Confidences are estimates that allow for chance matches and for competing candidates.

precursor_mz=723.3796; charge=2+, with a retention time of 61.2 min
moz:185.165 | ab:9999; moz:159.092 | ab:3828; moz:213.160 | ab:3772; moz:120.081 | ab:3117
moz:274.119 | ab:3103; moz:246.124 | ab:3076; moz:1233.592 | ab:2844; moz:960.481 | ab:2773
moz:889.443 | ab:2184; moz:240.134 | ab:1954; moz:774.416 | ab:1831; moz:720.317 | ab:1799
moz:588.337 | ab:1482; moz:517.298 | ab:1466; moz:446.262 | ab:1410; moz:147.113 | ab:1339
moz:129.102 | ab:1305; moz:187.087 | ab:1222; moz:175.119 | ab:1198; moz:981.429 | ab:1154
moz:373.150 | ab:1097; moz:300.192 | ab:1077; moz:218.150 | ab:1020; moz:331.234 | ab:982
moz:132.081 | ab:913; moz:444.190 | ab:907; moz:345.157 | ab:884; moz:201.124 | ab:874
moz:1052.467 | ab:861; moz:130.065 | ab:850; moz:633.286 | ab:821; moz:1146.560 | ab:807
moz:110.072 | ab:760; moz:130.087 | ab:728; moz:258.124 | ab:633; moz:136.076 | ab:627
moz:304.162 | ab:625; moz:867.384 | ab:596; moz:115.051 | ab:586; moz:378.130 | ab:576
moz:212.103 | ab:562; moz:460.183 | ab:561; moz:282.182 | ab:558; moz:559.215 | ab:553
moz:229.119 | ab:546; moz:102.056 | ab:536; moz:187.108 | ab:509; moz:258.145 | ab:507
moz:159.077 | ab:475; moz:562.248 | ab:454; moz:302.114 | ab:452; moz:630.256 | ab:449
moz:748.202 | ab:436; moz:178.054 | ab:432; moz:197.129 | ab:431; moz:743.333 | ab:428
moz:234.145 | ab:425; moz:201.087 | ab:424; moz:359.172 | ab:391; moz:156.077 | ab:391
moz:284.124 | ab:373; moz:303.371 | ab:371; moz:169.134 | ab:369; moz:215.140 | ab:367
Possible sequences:
1) LVSWADWAADLAK	near certain
PTMs: none
Formula: C68H100N16O19
Theoretical neutral mass: 1444.7351 Da
Precursor error: +6.6 ppm
Explained intensity: 67%
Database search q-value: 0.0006
Observed mass: 1444.745 Da
Peak annotations:
moz:185.165 | ab:9999 | assignment:a2; moz:159.092 | ab:3828 | assignment:imm W; moz:213.160 | ab:3772 | assignment:b2; moz:120.081 | ab:3117 | assignment:?
moz:274.119 | ab:3103 | assignment:SW internal; moz:246.124 | ab:3076 | assignment:SW-CO internal; moz:1233.592 | ab:2844 | assignment:y11; moz:960.481 | ab:2773 | assignment:y9
moz:889.443 | ab:2184 | assignment:y8; moz:240.134 | ab:1954 | assignment:?; moz:774.416 | ab:1831 | assignment:y7; moz:720.317 | ab:1799 | assignment:?
moz:588.337 | ab:1482 | assignment:y6; moz:517.298 | ab:1466 | assignment:y5; moz:446.262 | ab:1410 | assignment:y4; moz:147.113 | ab:1339 | assignment:y1
moz:129.102 | ab:1305 | assignment:y1-H2O; moz:187.087 | ab:1222 | assignment:?; moz:175.119 | ab:1198 | assignment:?; moz:981.429 | ab:1154 | assignment:?
moz:373.150 | ab:1097 | assignment:WAD internal; moz:300.192 | ab:1077 | assignment:b3; moz:218.150 | ab:1020 | assignment:y2; moz:331.234 | ab:982 | assignment:y3
moz:132.081 | ab:913 | assignment:?; moz:444.190 | ab:907 | assignment:ADWA internal; moz:345.157 | ab:884 | assignment:SWA internal; moz:201.124 | ab:874 | assignment:y2-NH3
moz:1052.467 | ab:861 | assignment:?; moz:130.065 | ab:850 | assignment:?; moz:633.286 | ab:821 | assignment:?; moz:1146.560 | ab:807 | assignment:y10
moz:110.072 | ab:760 | assignment:?; moz:130.087 | ab:728 | assignment:y1-NH3; moz:258.124 | ab:633 | assignment:WA internal; moz:136.076 | ab:627 | assignment:?
moz:304.162 | ab:625 | assignment:?; moz:867.384 | ab:596 | assignment:?; moz:115.051 | ab:586 | assignment:?; moz:378.130 | ab:576 | assignment:?
moz:212.103 | ab:562 | assignment:?; moz:460.183 | ab:561 | assignment:SWAD internal; moz:282.182 | ab:558 | assignment:b3-H2O; moz:559.215 | ab:553 | assignment:?
moz:229.119 | ab:546 | assignment:DL internal; moz:102.056 | ab:536 | assignment:?; moz:187.108 | ab:509 | assignment:VS internal; moz:258.145 | ab:507 | assignment:?
moz:159.077 | ab:475 | assignment:?; moz:562.248 | ab:454 | assignment:?; moz:302.114 | ab:452 | assignment:DW internal; moz:630.256 | ab:449 | assignment:?
moz:748.202 | ab:436 | assignment:?; moz:178.054 | ab:432 | assignment:?; moz:197.129 | ab:431 | assignment:?; moz:743.333 | ab:428 | assignment:?
moz:234.145 | ab:425 | assignment:?; moz:201.087 | ab:424 | assignment:?; moz:359.172 | ab:391 | assignment:?; moz:156.077 | ab:391 | assignment:?
moz:284.124 | ab:373 | assignment:?; moz:303.371 | ab:371 | assignment:?; moz:169.134 | ab:369 | assignment:?; moz:215.140 | ab:367 | assignment:?

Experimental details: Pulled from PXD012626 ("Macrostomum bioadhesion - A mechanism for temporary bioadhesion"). The origin of the sample is Macrostomum lignano. Experimental condition: strain: DV1; material: tail tissue; extract: deglycosylated. The protease here was trypsin. Instrument = Q Exactive; fragmentation = HCD.